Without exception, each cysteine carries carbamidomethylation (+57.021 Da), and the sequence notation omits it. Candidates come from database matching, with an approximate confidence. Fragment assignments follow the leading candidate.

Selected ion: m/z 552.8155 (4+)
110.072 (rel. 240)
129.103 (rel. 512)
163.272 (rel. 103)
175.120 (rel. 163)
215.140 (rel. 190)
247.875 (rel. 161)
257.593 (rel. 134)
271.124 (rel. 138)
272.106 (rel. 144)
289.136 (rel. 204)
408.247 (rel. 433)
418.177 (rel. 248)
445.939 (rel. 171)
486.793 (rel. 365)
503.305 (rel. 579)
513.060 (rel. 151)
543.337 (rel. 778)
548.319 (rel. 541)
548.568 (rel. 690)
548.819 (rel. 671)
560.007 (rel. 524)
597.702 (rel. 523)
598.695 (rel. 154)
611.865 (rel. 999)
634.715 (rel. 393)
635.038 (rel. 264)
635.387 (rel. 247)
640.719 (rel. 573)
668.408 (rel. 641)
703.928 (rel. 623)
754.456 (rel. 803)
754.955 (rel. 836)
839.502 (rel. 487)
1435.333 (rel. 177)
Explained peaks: imm(H) (110.072); y1+ (175.120); int IT (215.140); b2-H2O+ (271.124); b2-NH3+ (272.106); b2+ (289.136); y11+++ (408.247); b3+ (418.177); y12+++ (445.939); y9++ (486.793); y14+++ (503.305); y10++ (543.337); precursor-H2O++++ (548.319); precursor-NH3++++ (548.568); precursor-NH3++++ M+1 (548.819); y16+++ (560.007); y17+++ (597.702); y11++ (611.865); y18+++ (640.719); y12++ (668.408); y13++ (703.928); y14++ (754.456); y14++ M+1 (754.955); y16++ (839.502)
Peptide call: CKELGITALHIKLRATGGNR
Est. probability: 99%
PTMs: only the fixed ones
Bonds covered: 10 of 19
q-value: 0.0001
Source protein: Small ribosomal subunit protein uS11 (RPS14, P62263)
Location: 85-104
Precursor neutral mass: 2207.233 Da

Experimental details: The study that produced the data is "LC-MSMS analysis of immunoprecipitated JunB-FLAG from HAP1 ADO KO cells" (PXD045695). Source species: Homo sapiens. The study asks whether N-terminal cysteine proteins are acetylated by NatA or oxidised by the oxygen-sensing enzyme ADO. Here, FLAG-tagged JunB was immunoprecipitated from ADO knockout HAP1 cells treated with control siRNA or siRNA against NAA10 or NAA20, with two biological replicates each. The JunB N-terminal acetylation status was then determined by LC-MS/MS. Conditions of this sample: strain: HAP1; material: cells; genotype: ADO knockout, transfected with JUNB-FLAG plasmid; health: chronic myelogenous leukemia derived cell line; treatment: non-targeting control siRNA; dose: 25 nM siRNA; medium: IMDM; extract: JUNB-FLAG immunoprecipitation (Flag-Trap), Arg-C digest. Mass spectrometer: Orbitrap Eclipse. Fragmentation method: HCD.